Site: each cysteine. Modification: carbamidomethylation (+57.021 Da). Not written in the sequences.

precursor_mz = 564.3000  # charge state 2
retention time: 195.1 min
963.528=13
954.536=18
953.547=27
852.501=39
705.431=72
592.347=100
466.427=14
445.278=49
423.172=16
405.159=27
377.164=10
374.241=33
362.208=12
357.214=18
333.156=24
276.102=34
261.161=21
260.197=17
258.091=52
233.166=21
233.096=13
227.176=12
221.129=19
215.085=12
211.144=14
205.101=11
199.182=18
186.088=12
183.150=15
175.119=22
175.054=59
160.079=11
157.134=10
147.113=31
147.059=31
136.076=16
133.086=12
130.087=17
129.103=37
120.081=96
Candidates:
- [+43.0058]-MTFLFANLK - 99%
PTMs: carbamylation on the N-terminus
Formula: C53H82N12O13S
Matched intensity: 78%
Backbone bonds with an ion: 8 of 8
Neutral mass: 1126.585 Da
Stretches of unproven order: none
Peaks accounted for: imm. F (120.081), y1-H2O (129.103), y1-NH3 (130.087), a1 (147.059), y1 (147.113), b1 (175.054), int(AN) (186.088), int(FL-CO) (233.166), b2-H2O (258.091), y2 (260.197), int(FL) (261.161), b2 (276.102), int(FAN) (333.156), y3-NH3 (357.214), int(TFL) (362.208), y3 (374.241), b3-H2O (405.159), b3 (423.172), y4 (445.278), y5 (592.347), y6 (705.431), y7 (852.501), y8 (953.547)

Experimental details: Source organism: Homo sapiens. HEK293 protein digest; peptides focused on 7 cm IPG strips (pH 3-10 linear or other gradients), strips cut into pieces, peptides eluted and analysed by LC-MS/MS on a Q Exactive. Digestion protease: trypsin. Tandem mass spectra were obtained by HCD.